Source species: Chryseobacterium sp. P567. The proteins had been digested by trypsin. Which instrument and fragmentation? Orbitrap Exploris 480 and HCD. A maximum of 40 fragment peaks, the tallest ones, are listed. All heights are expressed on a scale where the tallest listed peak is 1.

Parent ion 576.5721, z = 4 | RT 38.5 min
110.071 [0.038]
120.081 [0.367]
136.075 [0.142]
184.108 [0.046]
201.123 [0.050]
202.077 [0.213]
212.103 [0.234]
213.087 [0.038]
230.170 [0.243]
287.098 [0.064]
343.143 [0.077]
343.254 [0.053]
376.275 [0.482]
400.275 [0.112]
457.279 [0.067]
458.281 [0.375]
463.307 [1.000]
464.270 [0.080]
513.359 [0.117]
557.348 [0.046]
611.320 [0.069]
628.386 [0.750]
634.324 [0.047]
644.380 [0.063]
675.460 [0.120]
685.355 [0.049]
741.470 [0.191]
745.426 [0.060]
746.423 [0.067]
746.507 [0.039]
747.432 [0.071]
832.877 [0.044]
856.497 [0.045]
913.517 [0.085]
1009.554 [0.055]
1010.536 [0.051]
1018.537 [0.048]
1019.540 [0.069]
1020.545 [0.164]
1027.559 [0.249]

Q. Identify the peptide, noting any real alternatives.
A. (tmt)-GLLDIN(deam)GNPNMSTAVISK(tmt) (0.99)

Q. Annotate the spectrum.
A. 463.31 is y2, 628.39 is b4, 376.28 is y1, 1027.56 is b8, 230.17 is cleaved tag, 212.10 is int. NP, 741.47 is b5, 675.46 is y4, 513.36 is b3, 400.28 is b2, 913.52 is b7, 343.14 is int. PNM, 287.10 is int. N(deam)GN, 1009.55 is b8-H2O, 1010.54 is b8-NH3, 201.12 is int. IS, 184.11 is int. NP-CO, 856.50 is b6